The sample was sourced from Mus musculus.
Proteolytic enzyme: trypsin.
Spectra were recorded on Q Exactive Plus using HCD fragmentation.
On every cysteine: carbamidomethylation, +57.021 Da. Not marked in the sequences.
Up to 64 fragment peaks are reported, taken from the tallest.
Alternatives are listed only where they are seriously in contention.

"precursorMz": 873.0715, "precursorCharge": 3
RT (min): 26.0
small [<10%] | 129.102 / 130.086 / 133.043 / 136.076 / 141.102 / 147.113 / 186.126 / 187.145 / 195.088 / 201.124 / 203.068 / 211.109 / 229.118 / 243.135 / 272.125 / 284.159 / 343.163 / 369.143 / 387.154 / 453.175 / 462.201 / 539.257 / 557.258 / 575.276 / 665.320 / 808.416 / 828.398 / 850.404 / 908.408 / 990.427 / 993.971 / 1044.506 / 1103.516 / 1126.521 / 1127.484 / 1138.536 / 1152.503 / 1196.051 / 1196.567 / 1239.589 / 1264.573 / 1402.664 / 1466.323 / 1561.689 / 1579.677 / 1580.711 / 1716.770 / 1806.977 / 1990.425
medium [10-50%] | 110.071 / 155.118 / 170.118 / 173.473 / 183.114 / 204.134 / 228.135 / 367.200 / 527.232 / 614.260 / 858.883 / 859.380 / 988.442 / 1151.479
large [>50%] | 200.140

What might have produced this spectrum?
NLDSTTVAVHGEEIYCK[hydroxyisobutyryl]SCYGK
Estimated confidence: fairly confident, 90%

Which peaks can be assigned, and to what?
| m/z | ion |
|---|---|
| 110.07 | imm(H) |
| 129.10 | y1-18 |
| 130.09 | y1-17 |
| 133.04 | imm(C(cam)) |
| 136.08 | imm(Y) |
| 147.11 | y1 |
| 183.11 | internal TV-18 |
| 186.13 | y2-18 |
| 195.09 | internal HG |
| 200.14 | a2 |
| 201.12 | internal TV |
| 203.07 | internal DS |
| 204.13 | y2 |
| 211.11 | b2-17 |
| 228.14 | b2 |
| 229.12 | internal LD |
| 243.14 | internal EI |
| 343.16 | b3 |
| 367.20 | y3 |
| 453.18 | internal HGEE |
| 462.20 | internal CK[hydroxyisobutyryl]S |
| 527.23 | y4 |
| 614.26 | y5 |
| 828.40 | y6 |
| 858.88 | y13(2+) |
| 859.38 | y13(2+)+i |
| 908.41 | y14(2+) |
| 988.44 | y7 |
| 993.97 | b17-17(2+) |
| 1151.48 | y8 |
| 1264.57 | y9 |
| 1561.69 | y12-18 |
| 1579.68 | y12 |

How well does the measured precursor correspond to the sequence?
The m/z should be 873.0685 in theory, so the error is +3.5 ppm.

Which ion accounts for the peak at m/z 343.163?
The identity of the m/z 343.163 peak is b3: the first 3 residues (NLD), charge 1+.